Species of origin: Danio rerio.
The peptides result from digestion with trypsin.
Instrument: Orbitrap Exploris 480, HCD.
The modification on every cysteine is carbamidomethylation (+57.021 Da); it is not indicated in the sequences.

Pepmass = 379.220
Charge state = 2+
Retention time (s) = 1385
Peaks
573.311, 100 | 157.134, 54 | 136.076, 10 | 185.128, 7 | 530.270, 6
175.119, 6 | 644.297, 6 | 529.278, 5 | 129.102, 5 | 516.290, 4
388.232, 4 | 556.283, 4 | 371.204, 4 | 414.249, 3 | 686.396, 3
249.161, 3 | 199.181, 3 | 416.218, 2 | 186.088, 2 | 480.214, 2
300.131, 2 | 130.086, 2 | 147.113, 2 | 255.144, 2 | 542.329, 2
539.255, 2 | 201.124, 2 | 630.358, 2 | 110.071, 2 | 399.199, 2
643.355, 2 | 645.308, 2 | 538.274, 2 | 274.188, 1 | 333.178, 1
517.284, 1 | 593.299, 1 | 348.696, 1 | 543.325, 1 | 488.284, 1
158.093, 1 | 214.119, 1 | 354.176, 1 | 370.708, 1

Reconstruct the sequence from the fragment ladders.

Neutral mass 756.425 Da (precursor m/z 379.220, 2+).

y series, reading in from the C-terminus, initial value water plus a proton (19.018):
y1 175.119: +156.101 = R
y2 274.188: +99.069 = V
y3 388.232: +114.044 = N
y4 516.290: +128.058 = Q
y5 573.311: +57.021 = G
y6 686.396: +113.085 = L/I
Last y ion to whole peptide (MH+): 71.04 = A

We match the spectrum to AIGQNVR, calculated mass 756.424 Da. Note that the steps do not separate L from I.

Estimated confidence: very high
What each peak is:
a2: 157.134
y1-NH3: 158.093
y1: 175.119
b2: 185.128
GQ internal: 186.088
NV internal: 214.119
y2: 274.188
GQN internal: 300.131
precursor-NH3²⁺: 370.708
y3-NH3: 371.204
y3: 388.232
GQNV internal: 399.199
y4: 516.290
y5-NH3: 556.283
y5: 573.311
y6: 686.396